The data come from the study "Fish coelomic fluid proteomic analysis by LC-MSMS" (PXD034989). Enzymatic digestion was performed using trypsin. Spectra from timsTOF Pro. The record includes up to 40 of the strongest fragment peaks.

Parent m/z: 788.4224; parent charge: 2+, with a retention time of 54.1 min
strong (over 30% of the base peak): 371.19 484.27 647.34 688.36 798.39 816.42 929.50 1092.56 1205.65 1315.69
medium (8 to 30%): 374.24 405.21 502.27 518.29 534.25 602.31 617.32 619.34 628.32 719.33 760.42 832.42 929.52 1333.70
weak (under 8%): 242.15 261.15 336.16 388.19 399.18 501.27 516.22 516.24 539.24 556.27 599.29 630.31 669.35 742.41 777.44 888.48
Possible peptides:
#1 LEQLYLQANEINK (confidence 0.99)
Modifications: none
Elemental formula: C70H114N18O23
Calculated mass: 1574.8304 Da
Precursor mass error: -0.1 ppm
Matched intensity: 78%
Backbone bonds with an ion: 9 of 12
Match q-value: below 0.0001
Protein match: Lumican (lum, A0A8C9YRR8)
Neutral mass: 1574.830 Da
Order taken from the database: L1-E2, N9-E10, N12-K13
Peak annotations: y2 261.15, y3 374.24, y5 617.32, y6 688.36, y7 816.42, y8 929.50, y9 1092.56, y10 1205.65, y11 1333.70, b3 371.19, b4 484.27, b5 647.34, b6 760.42, b7 888.48, b11 1315.69, b5-NH3 630.31, b6-H2O 742.41, a5 619.34, internal QLY 405.21, internal QLYL 518.29, internal EQLY 534.25